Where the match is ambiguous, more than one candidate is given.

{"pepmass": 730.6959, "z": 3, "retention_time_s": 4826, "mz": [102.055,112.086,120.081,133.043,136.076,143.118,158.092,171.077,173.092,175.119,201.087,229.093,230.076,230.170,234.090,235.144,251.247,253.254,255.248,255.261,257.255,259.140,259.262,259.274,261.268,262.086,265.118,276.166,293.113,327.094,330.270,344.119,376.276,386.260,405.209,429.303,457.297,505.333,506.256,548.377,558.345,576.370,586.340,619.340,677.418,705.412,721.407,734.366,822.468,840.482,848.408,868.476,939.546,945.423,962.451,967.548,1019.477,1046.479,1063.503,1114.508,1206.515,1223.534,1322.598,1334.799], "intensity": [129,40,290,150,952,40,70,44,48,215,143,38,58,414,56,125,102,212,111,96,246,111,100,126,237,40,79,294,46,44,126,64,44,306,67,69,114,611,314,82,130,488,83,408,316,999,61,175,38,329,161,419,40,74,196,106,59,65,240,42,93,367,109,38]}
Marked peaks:
* 175.119 = y1 +R
* 276.166 = y2 +T
* 405.209 = y3 +E
* 506.256 = y4 +T
* 619.340 = y5 +I
* 734.366 = y6 +D
* 848.408 = y7 +N
* 962.451 = y8 +N
* 1063.503 = y9 +T
* 1223.534 = y10 +C(+57.02)
* 1322.598 = y11 +V
* 505.333 = b2 +FK(+229.16)
* 576.370 = b3 +A
* 705.412 = b4 +E
* 868.476 = b5 +Y
* 967.548 = b6 +V
* 158.092 = y1-NH3
* 259.140 = y2-NH3
* 945.423 = y8-NH3
* 1046.479 = y9-NH3
* 1206.515 = y10-NH3
* 548.377 = a3
* 677.418 = a4
* 840.482 = a5
* 939.546 = a6
* 173.092 = internal-AE-CO
* 201.087 = internal-AE
* 229.093 = internal-NN
* 230.076 = internal-ND
* 234.090 = internal-C(+57.02)T-CO
* 262.086 = internal-C(+57.02)T
* 265.118 = internal-EY-CO
* 293.113 = internal-EY
* 344.119 = internal-NND
* 429.303 = internal-K(+229.16)A
* 558.345 = internal-K(+229.16)AE
* 721.407 = internal-K(+229.16)AEY
* 102.055 = immonium E
* 112.086 = immonium R-NH3
* 120.081 = immonium F
* 133.043 = immonium C(cam)
* 136.076 = immonium Y
* 230.170 = whole tag
Peptide candidates:
1. FK(+229.16)AEYVC(+57.02)TNNDITETR (high)
Modifications: a TMT 6/10/11-plex tag on K2 and carbamidomethylation on C7 | Calculated monoisotopic mass: 2189.0626 Da | Precursor error: +1.5 ppm | Intensity explained: 80% | Protein: Galectin (MGAL_10B009328, A0A8B6G7F6) | Protein positions: 136-151 | Precursor neutral mass: 2189.066 Da

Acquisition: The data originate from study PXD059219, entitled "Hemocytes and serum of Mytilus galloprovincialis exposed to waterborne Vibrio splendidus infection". Organism(s): Mytilus galloprovincialis. Sample conditions: run type: fraction series; material: hemocytes; tmt mix: 5 control and 5 Vibrio splendidus infected pools; fraction: high pH fraction 3. For digestion, trypsin was used. What were the spectra measured on? LTQ Orbitrap Elite.